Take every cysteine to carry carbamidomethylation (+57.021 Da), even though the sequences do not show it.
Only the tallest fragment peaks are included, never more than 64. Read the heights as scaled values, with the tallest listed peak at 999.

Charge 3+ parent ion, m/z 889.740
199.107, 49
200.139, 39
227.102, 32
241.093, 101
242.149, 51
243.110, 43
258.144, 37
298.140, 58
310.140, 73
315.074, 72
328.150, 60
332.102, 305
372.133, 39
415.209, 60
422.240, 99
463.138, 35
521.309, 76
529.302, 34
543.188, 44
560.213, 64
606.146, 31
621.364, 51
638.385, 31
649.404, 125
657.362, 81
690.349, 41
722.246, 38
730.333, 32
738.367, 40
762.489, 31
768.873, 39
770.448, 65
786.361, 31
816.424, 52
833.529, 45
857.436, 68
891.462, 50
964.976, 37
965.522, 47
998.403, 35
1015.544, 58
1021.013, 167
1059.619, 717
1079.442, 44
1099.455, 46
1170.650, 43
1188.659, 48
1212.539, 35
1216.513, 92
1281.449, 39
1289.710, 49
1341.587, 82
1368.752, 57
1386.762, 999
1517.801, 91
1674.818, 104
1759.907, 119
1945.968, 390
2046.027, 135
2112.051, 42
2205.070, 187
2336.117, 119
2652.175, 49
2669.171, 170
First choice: NGCMCVGEGANMPTEPEAIKVFQK
Match probability: 99%
PTMs: only the fixed ones | Molecular formula: C111H179N31O37S4 | Calculated monoisotopic mass: 2666.1961 Da | Backbone bonds with an ion: 15 of 23 | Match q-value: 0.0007 | Precursor neutral mass: 2666.198 Da | Residues whose order the peaks leave open: N1-C3, C5-V6, G7-E8, G9-A10, P16-E17, F22-K24
Fragment assignments:
199.107, 49 "PT internal"
200.139, 39 "unassigned"
227.102, 32 "EP internal"
241.093, 101 "unassigned"
242.149, 51 "unassigned"
243.110, 43 "GAN internal"
258.144, 37 "y2-NH3"
298.140, 58 "PEA internal"
310.140, 73 "PTE-H2O internal"
315.074, 72 "b3-NH3"
328.150, 60 "PTE internal"
332.102, 305 "b3"
372.133, 39 "unassigned"
415.209, 60 "unassigned"
422.240, 99 "y3"
463.138, 35 "b4"
521.309, 76 "y4"
529.302, 34 "unassigned"
543.188, 44 "unassigned"
560.213, 64 "unassigned"
606.146, 31 "b5-NH3"
621.364, 51 "unassigned"
638.385, 31 "PEAIKV internal"
649.404, 125 "y5"
657.362, 81 "unassigned"
690.349, 41 "unassigned"
722.246, 38 "b6"
730.333, 32 "unassigned"
738.367, 40 "unassigned"
762.489, 31 "y6"
768.873, 39 "unassigned"
770.448, 65 "unassigned"
786.361, 31 "unassigned"
816.424, 52 "y14(2+)"
833.529, 45 "y7"
857.436, 68 "unassigned"
891.462, 50 "unassigned"
964.976, 37 "y18-NH3(2+)"
965.522, 47 "unassigned"
998.403, 35 "unassigned"
1015.544, 58 "unassigned"
1021.013, 167 "unassigned"
1059.619, 717 "y9"
1079.442, 44 "unassigned"
1099.455, 46 "unassigned"
1170.650, 43 "y10-H2O"
1188.659, 48 "y10"
1212.539, 35 "unassigned"
1216.513, 92 "unassigned"
1281.449, 39 "b12"
1289.710, 49 "y11"
1341.587, 82 "unassigned"
1368.752, 57 "y12-H2O"
1386.762, 999 "y12"
1517.801, 91 "y13"
1674.818, 104 "unassigned"
1759.907, 119 "y16"
1945.968, 390 "y18"
2046.027, 135 "unassigned"
2112.051, 42 "unassigned"
2205.070, 187 "y20"
2336.117, 119 "y21"
2652.175, 49 "unassigned"
2669.171, 170 "unassigned"

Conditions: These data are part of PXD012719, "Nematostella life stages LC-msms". Organism of origin: Nematostella vectensis. Digest: trypsin. Acquisition instrument: Q Exactive. Note that fragments of known charge are reported as if singly charged.